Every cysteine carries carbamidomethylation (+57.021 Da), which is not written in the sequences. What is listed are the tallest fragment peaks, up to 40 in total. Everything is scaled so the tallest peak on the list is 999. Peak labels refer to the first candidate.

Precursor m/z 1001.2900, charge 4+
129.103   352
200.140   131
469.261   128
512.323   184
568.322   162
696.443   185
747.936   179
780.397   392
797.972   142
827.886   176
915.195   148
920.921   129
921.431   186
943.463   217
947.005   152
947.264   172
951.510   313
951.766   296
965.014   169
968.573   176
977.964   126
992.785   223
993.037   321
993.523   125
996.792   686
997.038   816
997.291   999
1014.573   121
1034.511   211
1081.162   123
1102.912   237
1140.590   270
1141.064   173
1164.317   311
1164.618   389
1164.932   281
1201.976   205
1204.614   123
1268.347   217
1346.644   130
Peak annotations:
m/z 129.103: y1-H2O
m/z 200.140: b2
m/z 469.261: y4
m/z 512.323: b5
m/z 568.322: y5
m/z 696.443: b7
m/z 747.936: b15^2+
m/z 780.397: y7
m/z 827.886: y15^2+
m/z 915.195: b26^3+
m/z 920.921: y16^2+
m/z 921.431: y16^2+ isotope
m/z 943.463: y8
m/z 951.510: y35^4+
m/z 951.766: y35^4+ isotope
m/z 968.573: b19^2+
m/z 996.792: precursor-H2O^4+
m/z 997.038: precursor-NH3^4+
m/z 997.291: precursor-NH3^4+ isotope
m/z 1102.912: y30^3+
m/z 1140.590: y31^3+
m/z 1141.064: y20^2+
m/z 1201.976: y33^3+
m/z 1268.347: y35^3+
m/z 1346.644: y12
Best candidate: AKAQIALKLGVTANDVKN[+0.9840]VIIWGNHSSTQYPDVNHAK, outside chance; or AKAQIALKLGVTANDVKNVIIWGNHSSTQYPDVNHAK at M+1, outside chance; or AKAQIALKLGVTANDVKNVIIWGN[+0.9840]HSSTQYPDVNHAK, outside chance; or AKAQIALKLGVTAN[+0.9840]DVKNVIIWGNHSSTQYPDVNHAK, outside chance
Organism: Homo sapiens; Observed mass: 4001.131 Da

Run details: The sample under study is from Homo sapiens. The digestion used trypsin. Method used for fragmentation: HCD.